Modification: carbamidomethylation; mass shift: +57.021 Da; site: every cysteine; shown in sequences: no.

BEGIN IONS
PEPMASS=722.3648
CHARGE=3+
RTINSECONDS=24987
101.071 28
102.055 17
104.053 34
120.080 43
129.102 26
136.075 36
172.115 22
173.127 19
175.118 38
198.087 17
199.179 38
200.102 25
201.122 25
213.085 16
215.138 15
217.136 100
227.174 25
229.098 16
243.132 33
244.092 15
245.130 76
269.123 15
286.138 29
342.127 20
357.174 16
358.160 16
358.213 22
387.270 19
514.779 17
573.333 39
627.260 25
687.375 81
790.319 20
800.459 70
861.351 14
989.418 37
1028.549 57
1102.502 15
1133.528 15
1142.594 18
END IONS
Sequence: MLLLEDIGFFEGSHLMANK
Probability: 0.60
Peak labels:
Imm-E	102.055
Imm-M	104.053
Imm-F	120.080
y1-H2O	129.102
a2	217.136
b2	245.130
internal LED	358.160
b3	358.213
y10	1133.528
Apparently also in the isolation window: LGDPDEYAQLAQSIIENPMLNGEVIR/4 at m/z 722.11, with y1 175.118, b3 286.138, y3 387.270, y5 573.333, b6 627.260, y6 687.375, y7 800.459, b9 989.418, y9 1028.549, b10 1102.502, y10 1142.594

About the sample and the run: Sample origin: Trichoplax sp. H2. enzyme=trypsin. Setup: Q Exactive, HCD.